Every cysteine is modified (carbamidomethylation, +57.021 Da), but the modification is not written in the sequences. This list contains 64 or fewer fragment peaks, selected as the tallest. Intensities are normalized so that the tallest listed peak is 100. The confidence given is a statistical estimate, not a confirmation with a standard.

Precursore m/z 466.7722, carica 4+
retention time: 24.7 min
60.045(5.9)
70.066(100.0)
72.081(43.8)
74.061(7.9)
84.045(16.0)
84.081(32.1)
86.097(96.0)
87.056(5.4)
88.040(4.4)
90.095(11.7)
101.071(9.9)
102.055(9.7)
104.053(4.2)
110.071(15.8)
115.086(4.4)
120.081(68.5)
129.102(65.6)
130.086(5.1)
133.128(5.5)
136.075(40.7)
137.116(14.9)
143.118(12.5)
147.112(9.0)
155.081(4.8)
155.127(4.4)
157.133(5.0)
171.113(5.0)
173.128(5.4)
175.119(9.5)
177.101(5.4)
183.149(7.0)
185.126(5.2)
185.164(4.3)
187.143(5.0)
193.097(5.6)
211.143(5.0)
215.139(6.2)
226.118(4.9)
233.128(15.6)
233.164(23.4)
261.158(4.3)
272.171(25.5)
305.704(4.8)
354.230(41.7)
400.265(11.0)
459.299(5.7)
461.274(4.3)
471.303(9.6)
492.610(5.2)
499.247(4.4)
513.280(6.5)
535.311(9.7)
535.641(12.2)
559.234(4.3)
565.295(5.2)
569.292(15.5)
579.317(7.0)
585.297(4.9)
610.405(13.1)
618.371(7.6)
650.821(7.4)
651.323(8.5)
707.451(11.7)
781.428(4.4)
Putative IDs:
1) FIKGEEDKPLPPIKPR	confident
Modified residues: none
Chemical formula: C87H142N22O23
Calculated monoisotopic mass: 1863.0618 Da
Bond coverage: 8 of 15
Protein: AT-rich interactive domain-containing protein 5B (ARID5B, Q14865)
Taxon: Homo sapiens
Measured neutral mass: 1863.060 Da
Peak assignments: {"imm(P)": 70.066, "imm(E-H2O)": 84.045, "imm(K-NH3)": 84.081, "imm(L/I)": 86.097, "imm(D)": 88.040, "imm(E)": 102.055, "imm(F)": 120.081, "y1": 175.119, "int PL-CO": 183.149, "int PL": 211.143, "a2": 233.164, "b2": 261.158, "y2": 272.171, "y5(2+)": 305.704, "y6(2+)": 354.230, "y3": 400.265, "y8(2+)": 459.299, "y13(3+)": 492.610, "y14(3+)": 535.311, "y14(3+)+i": 535.641, "b10(2+)": 579.317, "y5": 610.405, "y6": 707.451}

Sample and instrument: Organism of origin: Homo sapiens. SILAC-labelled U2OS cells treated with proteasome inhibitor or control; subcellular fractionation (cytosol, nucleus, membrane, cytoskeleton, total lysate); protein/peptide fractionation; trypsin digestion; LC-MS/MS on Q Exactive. Experimental condition: strain: U2OS; material: cells; method: SILAC labelling, Q Exactive. The protease used was trypsin. Precursor fragmentation: HCD.